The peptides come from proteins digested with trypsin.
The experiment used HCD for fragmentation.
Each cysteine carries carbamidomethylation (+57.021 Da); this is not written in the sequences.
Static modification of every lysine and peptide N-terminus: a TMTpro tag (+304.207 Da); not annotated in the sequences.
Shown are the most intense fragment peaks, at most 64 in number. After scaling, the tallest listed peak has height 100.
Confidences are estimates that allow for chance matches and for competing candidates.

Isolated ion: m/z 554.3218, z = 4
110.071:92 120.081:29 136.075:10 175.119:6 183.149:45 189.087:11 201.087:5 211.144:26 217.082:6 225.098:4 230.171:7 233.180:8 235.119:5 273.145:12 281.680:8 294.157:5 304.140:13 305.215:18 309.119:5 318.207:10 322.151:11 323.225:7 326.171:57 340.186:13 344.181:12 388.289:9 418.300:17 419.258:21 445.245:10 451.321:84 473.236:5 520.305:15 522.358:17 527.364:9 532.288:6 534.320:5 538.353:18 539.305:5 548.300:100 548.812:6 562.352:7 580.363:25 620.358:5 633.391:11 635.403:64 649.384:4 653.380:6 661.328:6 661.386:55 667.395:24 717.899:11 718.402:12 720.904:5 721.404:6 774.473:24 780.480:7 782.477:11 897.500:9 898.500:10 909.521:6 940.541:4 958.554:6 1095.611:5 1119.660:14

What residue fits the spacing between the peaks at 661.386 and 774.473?
Subtraction gives 113.087, which matches the residue mass of leucine or isoleucine (L/I) (113.084).

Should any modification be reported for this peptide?
Nope.

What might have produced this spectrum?
#1 NELLPSHPLELSEK	99%

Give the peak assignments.
451.32 -> y(1); 580.36 -> y(2); 667.40 -> y(3); 780.48 -> y(4); 909.52 -> y(5); 1119.66 -> y(7); 720.90 -> y(10)++; 419.26 -> b(1); 548.30 -> b(2); 661.39 -> b(3); 774.47 -> b(4); 958.55 -> b(6); 1095.61 -> b(7); 653.38 -> b(9)++; 717.90 -> b(10)++; 562.35 -> y(2)-H2O; 281.68 -> y(2)-H2O++; 649.38 -> y(3)-H2O; 940.54 -> b(6)-H2O; 539.31 -> b(7)-H2O++; 520.31 -> a(2); 633.39 -> a(3); 183.15 -> int LP-CO; 189.09 -> int SE-CO; 211.14 -> int LP; 217.08 -> int SE; 225.10 -> int SH; 235.12 -> int HP; 304.14 -> int PSH-H2O; 322.15 -> int PSH; 340.19 -> int PLE; 532.29 -> int PSHPL; 661.33 -> int PSHPLE; 110.07 -> imm. H; 305.22 -> whole tag; 718.40 -> b(10)++ 13C; 721.40 -> y(10)++ 13C

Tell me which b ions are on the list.
b1, b2, b3, b4, b6, b7, b9 and b10.

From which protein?
Proteasome maturation protein (POMP, Q9Y244), residues 40 to 53.

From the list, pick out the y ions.
y1, y2, y3, y4, y5, y7 and y10.

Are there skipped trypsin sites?
No missed sites.